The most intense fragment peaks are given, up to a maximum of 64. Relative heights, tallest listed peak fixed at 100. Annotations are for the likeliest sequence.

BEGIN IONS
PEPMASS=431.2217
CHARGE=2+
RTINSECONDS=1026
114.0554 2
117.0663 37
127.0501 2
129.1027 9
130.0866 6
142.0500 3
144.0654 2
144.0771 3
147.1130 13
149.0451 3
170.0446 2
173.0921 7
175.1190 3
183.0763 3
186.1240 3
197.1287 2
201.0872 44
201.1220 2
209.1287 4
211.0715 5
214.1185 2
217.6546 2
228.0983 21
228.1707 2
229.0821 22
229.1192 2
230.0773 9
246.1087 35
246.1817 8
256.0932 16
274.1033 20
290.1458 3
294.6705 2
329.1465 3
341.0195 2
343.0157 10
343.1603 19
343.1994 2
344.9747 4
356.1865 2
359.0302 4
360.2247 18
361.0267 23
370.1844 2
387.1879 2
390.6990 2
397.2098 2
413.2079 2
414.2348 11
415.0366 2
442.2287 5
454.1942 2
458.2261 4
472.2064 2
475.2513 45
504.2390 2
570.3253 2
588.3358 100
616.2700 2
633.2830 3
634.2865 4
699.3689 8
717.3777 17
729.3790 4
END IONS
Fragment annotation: 117.0663 is a1 | 129.1027 is y1-H2O | 130.0866 is y1-NH3 | 147.1130 is y1 | 186.1240 is internal-NV-CO | 201.1220 is internal-ID-CO | 214.1185 is internal-NV | 228.1707 is y2-H2O | 229.1192 is internal-ID | 230.0773 is internal-DN | 246.1087 is a2 | 246.1817 is y2 | 256.0932 is b2-H2O | 274.1033 is b2 | 294.6705 is y5++ | 329.1465 is internal-DNV | 343.1603 is internal-IDN | 343.1994 is y3-NH3 | 360.2247 is y3 | 387.1879 is b3 | 442.2287 is internal-IDNV | 458.2261 is y4-NH3 | 472.2064 is internal-EIDN | 475.2513 is y4 | 570.3253 is y5-H2O | 588.3358 is y5 | 699.3689 is y6-H2O | 717.3777 is y6
Call: [+57.0215]-SEIDNVK, probability 85%
Modified residues: carbamidomethylation on the N-terminus; Molecular formula: C35H60N10O15; Theoretical neutral mass: 860.4240 Da; Explained intensity: 64%; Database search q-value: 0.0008; Source protein: Keratin, type II cytoskeletal 1 (KRT1, P04264); Residues: 410-416; Taxon: Homo sapiens; Observed mass: 860.429 Da

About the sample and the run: The sample analysed here came from Homo sapiens. Proteins were subjected to digestion with trypsin. Instrument used: Q Exactive. Fragmentation used: HCD.